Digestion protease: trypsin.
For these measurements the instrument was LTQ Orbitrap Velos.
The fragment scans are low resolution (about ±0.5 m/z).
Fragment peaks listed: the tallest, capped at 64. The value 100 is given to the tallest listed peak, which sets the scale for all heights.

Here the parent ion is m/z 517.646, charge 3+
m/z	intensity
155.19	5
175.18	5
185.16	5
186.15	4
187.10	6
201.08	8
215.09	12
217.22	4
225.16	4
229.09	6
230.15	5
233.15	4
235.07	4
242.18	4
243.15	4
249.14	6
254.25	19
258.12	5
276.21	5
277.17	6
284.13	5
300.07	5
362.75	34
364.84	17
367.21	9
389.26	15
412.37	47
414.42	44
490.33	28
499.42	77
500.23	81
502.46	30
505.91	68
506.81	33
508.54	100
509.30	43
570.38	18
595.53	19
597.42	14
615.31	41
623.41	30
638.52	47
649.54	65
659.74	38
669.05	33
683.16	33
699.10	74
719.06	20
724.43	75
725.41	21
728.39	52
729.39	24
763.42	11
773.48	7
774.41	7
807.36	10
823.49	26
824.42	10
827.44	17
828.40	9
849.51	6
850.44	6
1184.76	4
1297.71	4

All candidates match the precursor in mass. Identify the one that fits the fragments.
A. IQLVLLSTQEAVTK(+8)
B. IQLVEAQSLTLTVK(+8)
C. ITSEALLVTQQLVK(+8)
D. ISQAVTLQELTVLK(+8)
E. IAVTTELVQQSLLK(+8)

Best fit: C

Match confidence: firm
Explained peaks: 155.19 is y1, 187.10 is a2, 215.09 is b2, 254.25 is y2, 284.13 is b3-18, 362.75 is y6(2+), 364.84 is b7(2+), 367.21 is y3, 412.37 is y7(2+), 414.42 is b8(2+), 615.31 is b6, 623.41 is y5, 649.54 is b12(2+), 669.05 is y12(2+), 699.10 is b13(2+), 724.43 is y6, 725.41 is y6 iso1, 728.39 is b7, 729.39 is b7 iso1, 823.49 is y7, 824.42 is y7 iso1, 827.44 is b8, 828.40 is b8 iso1, 1184.76 is b11, 1297.71 is b12